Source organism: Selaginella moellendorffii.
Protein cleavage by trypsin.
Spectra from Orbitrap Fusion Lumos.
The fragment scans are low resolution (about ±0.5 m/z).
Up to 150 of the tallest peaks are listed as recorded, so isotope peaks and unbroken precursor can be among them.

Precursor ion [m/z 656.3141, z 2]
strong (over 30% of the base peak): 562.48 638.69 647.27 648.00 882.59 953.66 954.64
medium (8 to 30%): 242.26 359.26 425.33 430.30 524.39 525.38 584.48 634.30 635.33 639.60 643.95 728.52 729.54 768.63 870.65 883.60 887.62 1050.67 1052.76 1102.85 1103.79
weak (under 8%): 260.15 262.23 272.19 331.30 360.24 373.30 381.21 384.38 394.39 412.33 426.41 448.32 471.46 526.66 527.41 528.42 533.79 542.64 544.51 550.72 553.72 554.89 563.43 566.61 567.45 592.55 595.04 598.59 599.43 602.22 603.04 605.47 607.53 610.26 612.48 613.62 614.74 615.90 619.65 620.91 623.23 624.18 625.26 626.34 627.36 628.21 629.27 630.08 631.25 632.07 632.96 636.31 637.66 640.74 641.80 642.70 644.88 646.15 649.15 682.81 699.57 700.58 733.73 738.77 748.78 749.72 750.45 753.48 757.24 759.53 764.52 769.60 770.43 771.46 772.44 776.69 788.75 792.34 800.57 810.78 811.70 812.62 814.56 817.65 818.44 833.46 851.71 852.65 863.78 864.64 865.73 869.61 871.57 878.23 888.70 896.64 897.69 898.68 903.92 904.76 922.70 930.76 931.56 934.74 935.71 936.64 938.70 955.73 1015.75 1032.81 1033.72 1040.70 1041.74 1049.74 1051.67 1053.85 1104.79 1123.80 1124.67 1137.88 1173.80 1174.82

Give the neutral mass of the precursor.
Taking the proton mass 1.00728 off the m/z and then multiplying by 2 gives 1310.614 Da.

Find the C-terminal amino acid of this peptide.
It is arginine (R).

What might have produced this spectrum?
STAVANDEVYSR - almost certain

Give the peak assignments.
242.26 is b3-18 | 262.23 is y2 | 359.26 is b4 | 360.24 is b4 isotope | 425.33 is y3 | 426.41 is y3 isotope | 430.30 is b5 | 524.39 is y4 | 544.51 is b6 | 562.48 is y10^2 | 647.27 is p-18^2 | 768.63 is y6 | 769.60 is y6 isotope | 869.61 is b9-18 | 870.65 is b9-17 | 871.57 is b9-17 isotope | 882.59 is y7 | 883.60 is y7 isotope | 887.62 is b9 | 888.70 is b9 isotope | 953.66 is y8 | 954.64 is y8 isotope | 1050.67 is b10 | 1051.67 is b10 isotope | 1052.76 is y9 | 1053.85 is y9 isotope | 1123.80 is y10 | 1124.67 is y10 isotope

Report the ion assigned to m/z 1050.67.
The peak at m/z 1050.67 is assigned to b10, which represents the first 10 residues (STAVANDEVY), charge 1+.

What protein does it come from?
Serine hydroxymethyltransferase (SELMODRAFT_271551, D8SGB5), residues 41 to 52; the same sequence is also encoded elsewhere (other genes: 1).

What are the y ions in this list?
y2, y3, y4, y6, y7, y8, y9 and y10.

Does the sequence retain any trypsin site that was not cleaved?
Missed cleavages: none.